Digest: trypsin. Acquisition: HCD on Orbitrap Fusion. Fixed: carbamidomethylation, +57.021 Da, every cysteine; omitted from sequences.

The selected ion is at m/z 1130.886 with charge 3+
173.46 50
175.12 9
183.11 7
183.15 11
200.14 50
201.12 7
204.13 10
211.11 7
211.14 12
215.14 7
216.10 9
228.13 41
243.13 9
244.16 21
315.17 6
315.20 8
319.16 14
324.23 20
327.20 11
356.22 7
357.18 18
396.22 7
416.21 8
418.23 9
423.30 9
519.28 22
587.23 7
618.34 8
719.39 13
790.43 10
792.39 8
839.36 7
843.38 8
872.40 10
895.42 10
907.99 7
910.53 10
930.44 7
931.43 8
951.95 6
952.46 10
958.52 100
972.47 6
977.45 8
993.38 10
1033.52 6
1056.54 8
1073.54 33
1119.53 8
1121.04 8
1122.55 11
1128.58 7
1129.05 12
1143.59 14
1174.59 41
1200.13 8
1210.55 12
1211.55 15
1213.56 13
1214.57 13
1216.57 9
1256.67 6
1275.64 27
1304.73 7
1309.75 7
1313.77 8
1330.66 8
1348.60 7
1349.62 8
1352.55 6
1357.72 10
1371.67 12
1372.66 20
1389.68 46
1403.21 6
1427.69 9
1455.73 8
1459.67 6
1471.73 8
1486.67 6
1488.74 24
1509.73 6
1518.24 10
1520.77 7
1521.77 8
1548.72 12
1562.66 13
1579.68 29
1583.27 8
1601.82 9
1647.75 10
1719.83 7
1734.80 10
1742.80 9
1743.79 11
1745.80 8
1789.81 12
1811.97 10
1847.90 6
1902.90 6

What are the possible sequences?
NLEDDENYDETKLPIIVNTTDPAATVTVDGK [firm]

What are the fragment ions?
TV-H2O internal	183.11
LP-CO internal	183.15
a2	200.14
TV internal	201.12
y2	204.13
b2-NH3	211.11
LP internal	211.14
LE-CO internal	215.14
NT internal	216.10
b2	228.13
LE internal	243.13
VNT internal	315.17
y3	319.16
LPI internal	324.23
IVN internal	327.20
b3	357.18
VNTT internal	416.21
y4	418.23
PIIV internal	423.30
y5	519.28
b5	587.23
y6	618.34
y7	719.39
y8	790.43
b15 2+	895.42
b16 2+	951.95
b16 2+ isotope	952.46
y10	958.52
b8	993.38
y11	1073.54
y12	1174.59
y13	1275.64
y14-H2O	1371.67
y14-NH3	1372.66
y14	1389.68
b26-H2O 2+	1427.69
y15-NH3	1471.73
y15	1488.74
b13	1579.68
y16	1601.82
b15	1789.81
y18	1811.97
b16	1902.90